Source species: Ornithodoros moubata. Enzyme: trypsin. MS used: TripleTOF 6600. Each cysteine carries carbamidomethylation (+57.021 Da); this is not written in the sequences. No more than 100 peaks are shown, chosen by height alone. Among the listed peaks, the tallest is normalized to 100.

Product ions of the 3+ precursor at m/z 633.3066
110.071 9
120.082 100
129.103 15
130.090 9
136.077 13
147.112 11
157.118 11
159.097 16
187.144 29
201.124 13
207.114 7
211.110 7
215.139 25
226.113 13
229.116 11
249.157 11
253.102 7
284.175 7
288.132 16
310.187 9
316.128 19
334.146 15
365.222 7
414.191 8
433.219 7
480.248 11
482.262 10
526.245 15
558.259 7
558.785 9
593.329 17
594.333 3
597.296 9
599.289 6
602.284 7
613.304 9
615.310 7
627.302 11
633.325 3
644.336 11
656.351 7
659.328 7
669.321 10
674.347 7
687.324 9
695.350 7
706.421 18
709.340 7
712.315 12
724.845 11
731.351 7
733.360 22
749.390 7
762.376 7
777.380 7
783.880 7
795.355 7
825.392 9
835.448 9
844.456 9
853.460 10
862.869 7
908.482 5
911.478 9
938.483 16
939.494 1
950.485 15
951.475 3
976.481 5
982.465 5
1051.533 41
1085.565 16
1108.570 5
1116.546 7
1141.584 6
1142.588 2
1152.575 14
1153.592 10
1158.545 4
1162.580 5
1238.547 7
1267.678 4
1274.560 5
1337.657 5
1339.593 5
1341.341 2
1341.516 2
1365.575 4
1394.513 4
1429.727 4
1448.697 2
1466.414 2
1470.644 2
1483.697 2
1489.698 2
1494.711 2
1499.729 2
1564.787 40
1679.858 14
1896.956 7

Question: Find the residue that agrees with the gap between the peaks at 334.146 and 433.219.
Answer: Peak-to-peak difference 99.073; matches valine (V), residue mass 99.068.

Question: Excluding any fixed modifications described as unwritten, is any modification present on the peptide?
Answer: Yes. Modification entry: acetylation on the N-terminus.

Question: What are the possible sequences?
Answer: (ac)-GSFVQDHFLLDDTAYK, probability 99%

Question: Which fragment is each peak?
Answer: 110.071 (immonium H), 120.082 (immonium F), 129.103 (y1-H2O), 136.077 (immonium Y), 147.112 (y1), 316.128 (b3-H2O), 334.146 (b3), 433.219 (b4), 482.262 (y4), 597.296 (y5), 627.302 (p-H2O 3+), 669.321 (y11 2+), 712.315 (y6), 724.845 (y12-NH3 2+), 733.360 (y12 2+), 795.355 (b7-H2O), 825.392 (y7), 938.483 (y8), 939.494 (y8 13C), 1085.565 (y9), 1337.657 (y11), 1448.697 (y12-NH3), 1564.787 (y13)

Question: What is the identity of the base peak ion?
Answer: The peak at m/z 120.082 belongs to immonium F, i.e. the immonium ion of phenylalanine.

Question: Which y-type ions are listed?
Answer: y1, y4, y5, y6, y7, y8, y9, y11, y12 and y13.